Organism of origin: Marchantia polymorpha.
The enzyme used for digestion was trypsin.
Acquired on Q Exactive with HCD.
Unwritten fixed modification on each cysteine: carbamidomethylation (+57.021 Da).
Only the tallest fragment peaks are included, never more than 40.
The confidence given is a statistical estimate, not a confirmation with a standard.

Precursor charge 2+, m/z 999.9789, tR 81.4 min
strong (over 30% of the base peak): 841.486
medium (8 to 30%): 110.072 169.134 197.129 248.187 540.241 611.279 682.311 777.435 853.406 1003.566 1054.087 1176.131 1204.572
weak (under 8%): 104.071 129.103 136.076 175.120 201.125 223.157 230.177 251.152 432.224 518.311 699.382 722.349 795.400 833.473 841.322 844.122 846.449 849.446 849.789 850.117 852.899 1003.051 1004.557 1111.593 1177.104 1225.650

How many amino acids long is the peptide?
19 residues long.

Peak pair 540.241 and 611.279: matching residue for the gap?
Taking the difference yields 71.038, in agreement with alanine (A), residue mass 71.037.

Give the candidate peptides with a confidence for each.
ISDSHAAIGADDFPGLHIY
Certainty: confident, 99%

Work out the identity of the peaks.
immonium H at 110.07 | immonium Y at 136.08 | b2 at 201.13 | y3 at 432.22 | internal-PGLHI at 518.31 | b5 at 540.24 | b6 at 611.28 | b7 at 682.31 | y6 at 699.38 | b8 at 795.40 | y7 at 846.45 | b17^2+ at 852.90 | b17^2+ isotope at 853.41 | y11 at 1204.57